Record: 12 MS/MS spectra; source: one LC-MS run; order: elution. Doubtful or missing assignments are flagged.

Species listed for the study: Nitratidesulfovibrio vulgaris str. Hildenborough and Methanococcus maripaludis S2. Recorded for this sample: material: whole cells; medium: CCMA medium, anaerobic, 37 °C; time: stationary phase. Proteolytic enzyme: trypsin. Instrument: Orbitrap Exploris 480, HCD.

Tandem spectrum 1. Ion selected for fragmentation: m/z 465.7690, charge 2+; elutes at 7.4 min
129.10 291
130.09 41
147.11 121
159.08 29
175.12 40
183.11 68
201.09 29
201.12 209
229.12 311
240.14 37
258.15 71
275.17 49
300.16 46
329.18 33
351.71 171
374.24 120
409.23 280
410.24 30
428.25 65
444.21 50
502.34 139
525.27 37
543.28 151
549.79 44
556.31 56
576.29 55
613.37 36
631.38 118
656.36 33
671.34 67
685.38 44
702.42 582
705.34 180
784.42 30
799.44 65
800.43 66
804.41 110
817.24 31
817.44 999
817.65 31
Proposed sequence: IDAEKVQK
Reliability: near certain
Matched intensity: 78%
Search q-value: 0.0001
Peak identities: 129.10: y1-H2O; 130.09: y1-NH3; 147.11: y1; 201.09: int(AE); 201.12: a2; 229.12: b2; 258.15: y2-NH3; 275.17: y2; 300.16: b3; 329.18: int(AEK); 351.71: y6++; 374.24: y3; 409.23: y7++; 444.21: int(DAEK); 502.34: y4; 613.37: y5-H2O; 631.38: y5; 656.36: b6; 685.38: y6-NH3; 702.42: y6; 784.42: b7; 799.44: y7-H2O; 817.44: y7
Probable second peptide in the scan: KVEAAQMR [z=2] - 175.12: y1; 428.25: b4; 576.29: y5; 705.34: y6; 804.41: y7

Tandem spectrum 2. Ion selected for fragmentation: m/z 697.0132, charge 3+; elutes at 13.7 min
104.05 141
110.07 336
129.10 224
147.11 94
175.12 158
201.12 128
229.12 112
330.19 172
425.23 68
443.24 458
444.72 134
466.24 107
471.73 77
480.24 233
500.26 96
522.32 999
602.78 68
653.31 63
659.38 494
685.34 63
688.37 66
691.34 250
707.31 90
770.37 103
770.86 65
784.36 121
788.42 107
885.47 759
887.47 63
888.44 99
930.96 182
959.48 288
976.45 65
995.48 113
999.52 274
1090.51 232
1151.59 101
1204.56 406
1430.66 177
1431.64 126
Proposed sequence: VENFRQNAMNPEHPHIR
Reliability: near certain
Matched intensity: 85%
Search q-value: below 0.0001
Peak identities: 104.05: immonium M; 110.07: immonium H; 175.12: y1; 201.12: a2; 229.12: b2; 330.19: y5++; 443.24: y7++; 444.72: b7++; 471.73: b8-NH3++; 480.24: b8++; 500.26: y8++; 522.32: y4; 602.78: b10++; 659.38: y5; 691.34: p-NH3+++; 707.31: b12-NH3++; 784.36: b13++; 788.42: y6; 885.47: y7; 888.44: b7; 930.96: y15++; 959.48: b8; 995.48: y16++; 999.52: y8; 1090.51: b9; 1204.56: b10; 1430.66: b12

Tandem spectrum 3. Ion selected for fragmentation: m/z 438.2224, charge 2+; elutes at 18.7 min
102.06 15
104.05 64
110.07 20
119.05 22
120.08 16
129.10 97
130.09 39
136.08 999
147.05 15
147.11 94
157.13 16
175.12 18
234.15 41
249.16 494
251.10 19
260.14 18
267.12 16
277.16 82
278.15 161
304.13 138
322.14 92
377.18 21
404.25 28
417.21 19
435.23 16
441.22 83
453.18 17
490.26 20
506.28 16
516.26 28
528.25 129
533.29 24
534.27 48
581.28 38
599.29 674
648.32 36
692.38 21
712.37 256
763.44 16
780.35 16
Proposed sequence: YLASYMK
Reliability: near certain
Matched intensity: 89%
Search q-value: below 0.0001
Peak identities: 104.05: immonium M; 129.10: y1-H2O; 130.09: y1-NH3; 136.08: immonium Y; 147.11: y1; 249.16: a2; 251.10: int(SY); 260.14: y2-H2O; 277.16: b2; 278.15: y2; 304.13: int(ASY-H2O); 322.14: int(ASY); 417.21: b4-H2O; 435.23: b4; 441.22: y3; 453.18: int(ASYM); 528.25: y4; 581.28: y5-H2O; 599.29: y5; 712.37: y6

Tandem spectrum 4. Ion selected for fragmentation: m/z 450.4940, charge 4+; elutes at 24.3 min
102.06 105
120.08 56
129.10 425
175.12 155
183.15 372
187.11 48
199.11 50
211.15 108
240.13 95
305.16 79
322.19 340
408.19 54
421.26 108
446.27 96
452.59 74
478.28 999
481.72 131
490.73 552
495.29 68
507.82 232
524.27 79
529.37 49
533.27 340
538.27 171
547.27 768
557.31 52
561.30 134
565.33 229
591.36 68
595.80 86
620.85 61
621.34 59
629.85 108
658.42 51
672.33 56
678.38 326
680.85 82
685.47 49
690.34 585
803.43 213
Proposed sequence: EGEKPEDGRIPIGVFR
Reliability: near certain
Matched intensity: 65%
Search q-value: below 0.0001
Peak identities: 102.06: a1; 120.08: immonium F; 175.12: y1; 183.15: int(IP-CO); 211.15: int(IP); 305.16: y2-NH3; 322.19: y2; 421.26: y3; 452.59: y12+++; 478.28: y4; 490.73: b9-H2O++; 495.29: y13+++; 507.82: y9++; 547.27: b10-H2O++; 557.31: y15+++; 565.33: y10++; 591.36: y5; 595.80: b11-H2O++; 621.34: y11-NH3++; 629.85: y11++; 678.38: y12++; 680.85: b13-H2O++

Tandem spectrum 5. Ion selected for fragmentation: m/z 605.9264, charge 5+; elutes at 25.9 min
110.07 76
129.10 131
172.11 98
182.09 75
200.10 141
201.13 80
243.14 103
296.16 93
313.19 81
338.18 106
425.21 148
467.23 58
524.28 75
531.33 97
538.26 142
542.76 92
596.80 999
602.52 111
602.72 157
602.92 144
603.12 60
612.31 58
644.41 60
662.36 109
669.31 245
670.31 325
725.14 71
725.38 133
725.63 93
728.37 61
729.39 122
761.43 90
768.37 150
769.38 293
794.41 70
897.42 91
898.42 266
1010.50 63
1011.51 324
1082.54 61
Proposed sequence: KYDLAHIESGAIFREHIGGGTELGKQAK
Reliability: toss-up
Peak identities: 110.07: immonium H; 129.10: y1-H2O; 201.13: y2-NH3; 296.16: b5++; 531.33: y5; 602.52: p-NH3^5; 602.72: p-NH3^5 isotope; 602.92: p-NH3^5 2nd isotope; 603.12: p-NH3^5 3rd isotope; 644.41: y6; 728.37: b6; 1010.50: b18-H2O++
Probable second peptide in the scan: QALEVMAEYR [z=2] - 200.10: b2; 313.19: b3; 338.18: y2; 467.23: y3; 538.26: y4; 669.31: y5; 768.37: y6; 897.42: y7

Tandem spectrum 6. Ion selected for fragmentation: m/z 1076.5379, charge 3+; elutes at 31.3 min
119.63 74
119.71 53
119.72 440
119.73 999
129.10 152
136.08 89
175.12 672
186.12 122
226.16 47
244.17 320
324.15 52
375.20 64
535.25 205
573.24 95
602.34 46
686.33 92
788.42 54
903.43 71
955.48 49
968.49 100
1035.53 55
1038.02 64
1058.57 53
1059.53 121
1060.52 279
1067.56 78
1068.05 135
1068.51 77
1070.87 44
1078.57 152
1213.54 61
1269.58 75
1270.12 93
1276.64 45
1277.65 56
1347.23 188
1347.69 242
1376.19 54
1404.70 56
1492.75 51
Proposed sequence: AYGKDPYGSYLRPGTYYDNDQLIYAVPK
Reliability: toss-up
Peak identities: 129.10: y1-H2O; 136.08: immonium Y; 226.16: y2-H2O; 244.17: y2; 535.25: b5; 686.33: b12++; 1070.87: p-NH3+++; 1269.58: b22++; 1404.70: y24++

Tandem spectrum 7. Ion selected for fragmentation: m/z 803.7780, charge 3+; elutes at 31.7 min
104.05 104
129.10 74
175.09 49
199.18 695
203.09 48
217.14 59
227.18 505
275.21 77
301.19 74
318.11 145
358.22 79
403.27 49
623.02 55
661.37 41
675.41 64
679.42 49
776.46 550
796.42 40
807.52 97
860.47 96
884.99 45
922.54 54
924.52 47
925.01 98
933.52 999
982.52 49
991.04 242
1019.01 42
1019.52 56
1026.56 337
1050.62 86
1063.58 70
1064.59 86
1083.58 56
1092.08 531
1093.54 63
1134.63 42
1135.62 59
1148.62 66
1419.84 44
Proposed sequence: LLMADPYWQQLKDKYLQKK
Reliability: near certain
Matched intensity: 77%
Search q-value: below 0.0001
Peak identities: 104.05: immonium M; 129.10: y1-H2O; 175.09: int(MA-CO); 199.18: a2; 203.09: int(MA); 227.18: b2; 275.21: y2; 318.11: int(MAD); 358.22: b3; 403.27: y3; 679.42: y5; 807.52: y6; 884.99: y13++; 922.54: y7; 924.52: y14-H2O++; 925.01: y14-NH3++; 933.52: y14++; 982.52: y15-NH3++; 991.04: y15++; 1026.56: y16++; 1050.62: y8; 1083.58: y17-NH3++; 1092.08: y17++; 1148.62: y18++; 1419.84: y11

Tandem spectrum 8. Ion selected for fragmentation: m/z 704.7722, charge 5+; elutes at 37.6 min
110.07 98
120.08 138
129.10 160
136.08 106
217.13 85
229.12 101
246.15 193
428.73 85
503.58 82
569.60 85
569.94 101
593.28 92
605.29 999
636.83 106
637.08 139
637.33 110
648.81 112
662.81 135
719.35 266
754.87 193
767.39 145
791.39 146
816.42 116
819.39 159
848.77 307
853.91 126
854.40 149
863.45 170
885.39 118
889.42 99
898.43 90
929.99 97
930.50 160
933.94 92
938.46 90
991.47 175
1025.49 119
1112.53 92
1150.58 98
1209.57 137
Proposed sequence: SKTLYVGNLPFTAEQEDVRDLFAAHGEVVSVK
Reliability: toss-up
Peak identities: 110.07: immonium H; 120.08: immonium F; 129.10: y1-H2O; 136.08: immonium Y; 767.39: y21+++; 816.42: y22+++; 848.77: y23+++; 863.45: b8; 938.46: b17-H2O++; 1150.58: y21++

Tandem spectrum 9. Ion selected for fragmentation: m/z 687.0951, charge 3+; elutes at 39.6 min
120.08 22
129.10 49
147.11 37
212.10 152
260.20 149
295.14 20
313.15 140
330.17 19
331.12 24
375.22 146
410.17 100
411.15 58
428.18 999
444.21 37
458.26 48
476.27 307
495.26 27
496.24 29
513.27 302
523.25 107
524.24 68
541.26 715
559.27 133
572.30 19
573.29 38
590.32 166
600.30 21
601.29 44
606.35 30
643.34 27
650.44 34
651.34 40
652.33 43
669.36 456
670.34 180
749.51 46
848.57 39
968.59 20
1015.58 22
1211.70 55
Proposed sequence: RALVPLVVPVTLLNHYVR
Reliability: toss-up
Peak identities: 606.35: y10++; 650.44: b6; 749.51: b7; 848.57: b8; 1015.58: y8; 1211.70: y10

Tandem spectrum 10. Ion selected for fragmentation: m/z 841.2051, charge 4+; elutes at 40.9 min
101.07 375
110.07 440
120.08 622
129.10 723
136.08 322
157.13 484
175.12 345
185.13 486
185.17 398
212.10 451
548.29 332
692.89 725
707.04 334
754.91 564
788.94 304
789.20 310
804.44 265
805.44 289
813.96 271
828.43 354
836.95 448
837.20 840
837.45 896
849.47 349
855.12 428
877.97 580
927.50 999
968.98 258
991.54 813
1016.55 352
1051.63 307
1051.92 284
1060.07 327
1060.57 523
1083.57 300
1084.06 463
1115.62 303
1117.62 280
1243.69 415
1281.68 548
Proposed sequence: GSFLIDRAGVVQHQVVNNLPLGRDIDEMLR
Reliability: very likely
Matched intensity: 56%
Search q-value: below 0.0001
Peak identities: 101.07: immonium Q; 110.07: immonium H; 120.08: immonium F; 175.12: y1; 548.29: y4; 707.04: y18+++; 754.91: b14++; 804.44: b15++; 828.43: y14++; 836.95: p-NH3++++; 837.20: p-NH3++++ isotope; 837.45: p-NH3++++ 2nd isotope; 877.97: y15++; 927.50: y16++; 991.54: y17++; 1016.55: b10; 1060.07: y18++; 1060.57: y18++ isotope; 1115.62: b11; 1243.69: b12

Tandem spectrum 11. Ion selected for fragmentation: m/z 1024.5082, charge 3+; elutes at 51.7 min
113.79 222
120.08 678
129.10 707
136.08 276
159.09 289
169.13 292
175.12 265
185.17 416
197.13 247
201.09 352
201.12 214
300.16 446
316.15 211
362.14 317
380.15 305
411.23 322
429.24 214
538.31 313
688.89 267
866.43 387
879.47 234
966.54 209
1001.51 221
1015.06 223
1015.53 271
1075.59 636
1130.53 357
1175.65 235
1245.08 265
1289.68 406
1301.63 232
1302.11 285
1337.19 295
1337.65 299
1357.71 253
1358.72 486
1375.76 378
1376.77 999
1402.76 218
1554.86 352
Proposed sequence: AEVVAINDLFDAATNFHLLEYDTNYGR
Reliability: toss-up
Peak identities: 120.08: immonium F; 136.08: immonium Y; 175.12: y1; 201.09: b2; 300.16: b3; 362.14: int(YDT-H2O); 380.15: int(YDT); 1130.53: y19++; 1245.08: y21++; 1301.63: y22++

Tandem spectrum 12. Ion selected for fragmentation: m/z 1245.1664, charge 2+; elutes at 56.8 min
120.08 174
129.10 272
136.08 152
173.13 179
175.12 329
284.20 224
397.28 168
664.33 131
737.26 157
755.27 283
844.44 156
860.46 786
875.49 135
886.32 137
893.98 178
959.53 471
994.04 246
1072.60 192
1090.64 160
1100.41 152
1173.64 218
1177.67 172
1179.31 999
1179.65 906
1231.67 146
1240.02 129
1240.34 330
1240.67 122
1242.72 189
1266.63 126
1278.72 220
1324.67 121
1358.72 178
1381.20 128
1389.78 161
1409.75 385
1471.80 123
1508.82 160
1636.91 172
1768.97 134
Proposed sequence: TWQGGDILFLQTASEILGAALER
Reliability: toss-up
Peak identities: 120.08: immonium F; 175.12: y1; 1358.72: y13; 1471.80: y14